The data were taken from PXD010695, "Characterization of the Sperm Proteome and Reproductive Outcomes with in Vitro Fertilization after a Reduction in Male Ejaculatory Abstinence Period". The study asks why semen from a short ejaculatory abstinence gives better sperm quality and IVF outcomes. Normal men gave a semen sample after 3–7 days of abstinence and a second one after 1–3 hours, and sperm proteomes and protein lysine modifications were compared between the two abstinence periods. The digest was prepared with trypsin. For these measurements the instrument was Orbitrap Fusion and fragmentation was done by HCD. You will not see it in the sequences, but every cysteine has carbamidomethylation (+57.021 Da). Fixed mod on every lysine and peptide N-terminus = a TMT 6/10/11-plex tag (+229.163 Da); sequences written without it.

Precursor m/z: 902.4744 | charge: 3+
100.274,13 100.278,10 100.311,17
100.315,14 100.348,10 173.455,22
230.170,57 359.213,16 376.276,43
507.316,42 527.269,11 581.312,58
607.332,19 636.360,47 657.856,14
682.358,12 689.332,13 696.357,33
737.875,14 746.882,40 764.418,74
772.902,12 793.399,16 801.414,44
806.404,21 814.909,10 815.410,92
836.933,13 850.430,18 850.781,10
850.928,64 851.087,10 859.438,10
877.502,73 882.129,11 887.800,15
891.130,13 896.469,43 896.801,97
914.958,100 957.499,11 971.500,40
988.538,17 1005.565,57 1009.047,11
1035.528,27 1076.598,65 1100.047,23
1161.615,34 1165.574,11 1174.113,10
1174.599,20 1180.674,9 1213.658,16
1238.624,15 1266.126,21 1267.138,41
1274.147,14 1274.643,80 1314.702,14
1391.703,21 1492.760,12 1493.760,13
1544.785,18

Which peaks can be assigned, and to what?
230.170: whole tag
359.213: b1
376.276: y1
507.316: y2
581.312: b6++
607.332: y8++
636.360: y3
657.856: y9++
689.332: b4
696.357: b8++
737.875: b9-H2O++
746.882: b9++
764.418: y4
772.902: y11++
806.404: b10-H2O++
815.410: b10++
850.928: b11++
877.502: y5
896.469: precursor-H2O+++
896.801: precursor-NH3+++
914.958: b12++
971.500: b13++
988.538: y6-NH3
1005.565: y6
1009.047: y13++
1035.528: b14++
1076.598: y7
1100.047: b15++
1161.615: b6
1165.574: b16++
1174.113: y16++
1213.658: y8
1314.702: y9
1391.703: b8
1492.760: b9
1493.760: b9 isotope
1544.785: y11

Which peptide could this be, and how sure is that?
ESNEKDTETHAQLQEMK - 99%

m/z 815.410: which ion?
At m/z 815.410 the ion is b10++, which denotes the first 10 residues (ESNEKDTETH), charge 2+.

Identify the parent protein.
Coiled-coil domain-containing protein 136 (CCDC136, Q96JN2), residues 469 to 485.